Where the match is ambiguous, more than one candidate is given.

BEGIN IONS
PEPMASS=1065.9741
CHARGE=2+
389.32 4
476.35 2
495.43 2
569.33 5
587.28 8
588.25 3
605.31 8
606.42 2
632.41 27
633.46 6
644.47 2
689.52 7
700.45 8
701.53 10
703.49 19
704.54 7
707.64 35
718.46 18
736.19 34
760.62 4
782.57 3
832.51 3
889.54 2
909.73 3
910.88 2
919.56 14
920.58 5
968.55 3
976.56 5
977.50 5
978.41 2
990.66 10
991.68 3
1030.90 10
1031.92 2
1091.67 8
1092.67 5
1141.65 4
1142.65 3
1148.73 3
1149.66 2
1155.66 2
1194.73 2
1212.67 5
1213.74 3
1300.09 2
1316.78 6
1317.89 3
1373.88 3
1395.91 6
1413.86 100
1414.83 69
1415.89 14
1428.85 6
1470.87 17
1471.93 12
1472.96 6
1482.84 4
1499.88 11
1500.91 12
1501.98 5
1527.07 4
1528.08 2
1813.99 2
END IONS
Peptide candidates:
1) [+57.0215]-SEDSELPPQTASEAPSEGSR, probability 30%
2) SE[+57.0215]DSELPPQTASEAPSEGSR, probability 20%
3) SED[+57.0215]SELPPQTASEAPSEGSR, probability 15%
4) none of these, probability 35%
Same sequence; the site is what is uncertain.
Peak assignments under the best match: y6 632.41, y7 703.49, y8 832.51, y9 919.56, y10 990.66, y11 1091.67, y13 1316.78, y14 1413.86, y14 2+ 707.64, b3 389.32, b4 476.35, b5 605.31, b6 718.46, b10 1141.65, b11 1212.67, b13 1428.85, b14 1499.88, y14-H2O 1395.91, b5-H2O 587.28, b6-H2O 700.45, b11-H2O 1194.73, b14-NH3 1482.84, b5-H2O isotope 588.25, b5 isotope 606.42, y6 isotope 633.46, y7 isotope 704.54, y9 isotope 920.58, y10 isotope 991.68, y11 isotope 1092.67, b10 isotope 1142.65, b11 isotope 1213.74, y13 isotope 1317.89, y14 isotope 1414.83, b14 isotope 1500.91

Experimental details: Origin (species): Homo sapiens. Sample conditions: strain: MDA-MB-231; material: cells; extract: avidin pulldown of biotinylated proteins. The proteins underwent trypsin digestion. Recorded on LTQ Orbitrap Velos. Low-resolution MS/MS; allow 0.5 m/z on fragment masses.